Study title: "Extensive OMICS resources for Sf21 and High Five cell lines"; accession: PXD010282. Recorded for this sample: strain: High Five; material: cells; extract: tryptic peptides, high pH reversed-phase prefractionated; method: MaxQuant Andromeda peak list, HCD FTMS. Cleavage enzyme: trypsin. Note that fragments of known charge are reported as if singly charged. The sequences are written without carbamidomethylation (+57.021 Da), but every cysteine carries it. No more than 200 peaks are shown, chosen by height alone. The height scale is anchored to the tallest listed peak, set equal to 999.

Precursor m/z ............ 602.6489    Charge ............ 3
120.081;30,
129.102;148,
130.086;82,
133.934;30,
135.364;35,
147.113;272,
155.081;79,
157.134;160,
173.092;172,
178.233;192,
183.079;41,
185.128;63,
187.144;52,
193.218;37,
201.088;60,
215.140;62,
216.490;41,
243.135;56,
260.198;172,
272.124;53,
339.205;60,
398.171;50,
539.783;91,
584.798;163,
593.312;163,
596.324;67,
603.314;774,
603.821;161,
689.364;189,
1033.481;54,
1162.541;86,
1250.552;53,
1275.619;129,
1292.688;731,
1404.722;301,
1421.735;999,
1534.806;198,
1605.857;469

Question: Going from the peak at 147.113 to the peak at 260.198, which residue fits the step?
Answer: Here the gap is 113.085, a match for leucine or isoleucine (L/I) with its residue mass of 113.084.

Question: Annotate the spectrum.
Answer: 129.102 (y1-H2O) | 130.086 (y1-NH3) | 147.113 (y1) | 157.134 (int. AL-CO) | 173.092 (a2) | 183.079 (b2-H2O) | 185.128 (int. AL) | 187.144 (y3^2) | 201.088 (b2) | 215.140 (int. TI) | 243.135 (int. LE) | 260.198 (y2) | 272.124 (b3) | 539.783 (y9^2) | 596.324 (y10^2) | 1292.688 (y11) | 1421.735 (y12) | 1534.806 (y13) | 1605.857 (y14)

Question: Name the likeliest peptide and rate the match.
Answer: EAALETIMDRDSTILK (confidence 99%)